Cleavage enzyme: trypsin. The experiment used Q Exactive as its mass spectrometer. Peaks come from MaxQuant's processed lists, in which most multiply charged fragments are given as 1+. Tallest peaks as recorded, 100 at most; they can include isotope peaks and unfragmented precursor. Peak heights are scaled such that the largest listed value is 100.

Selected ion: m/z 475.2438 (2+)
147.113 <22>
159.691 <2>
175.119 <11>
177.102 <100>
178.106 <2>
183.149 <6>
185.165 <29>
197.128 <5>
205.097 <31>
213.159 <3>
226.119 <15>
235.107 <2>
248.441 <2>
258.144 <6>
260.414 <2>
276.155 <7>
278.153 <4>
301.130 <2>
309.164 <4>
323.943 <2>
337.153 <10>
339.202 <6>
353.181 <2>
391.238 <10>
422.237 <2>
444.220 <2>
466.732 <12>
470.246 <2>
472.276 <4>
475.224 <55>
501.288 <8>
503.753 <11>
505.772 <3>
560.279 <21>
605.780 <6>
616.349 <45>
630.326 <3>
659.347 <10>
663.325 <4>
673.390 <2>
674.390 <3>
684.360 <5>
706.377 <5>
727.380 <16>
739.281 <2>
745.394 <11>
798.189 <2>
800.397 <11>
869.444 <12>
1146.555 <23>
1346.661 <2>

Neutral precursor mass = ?
The calculation (m/z − 1.00728) × 2 returns 948.473 Da.

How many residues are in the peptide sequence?
Number of residues: 8.

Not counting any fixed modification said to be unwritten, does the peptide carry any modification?
None to report.

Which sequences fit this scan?
GFEPQIMK
Est. probability: 98%

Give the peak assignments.
177.102 (a2+), 616.349 (y5+), 205.097 (b2+), 147.113 (y1+), 727.380 (y6-H2O+), 226.119 (int PQ), 466.732 (parent-NH3++), 745.394 (y6+), 391.238 (y3+), 501.288 (y4-H2O+), 339.202 (int PQI), 278.153 (y2+), 178.106 (a2+ 13C), 470.246 (int PQIM)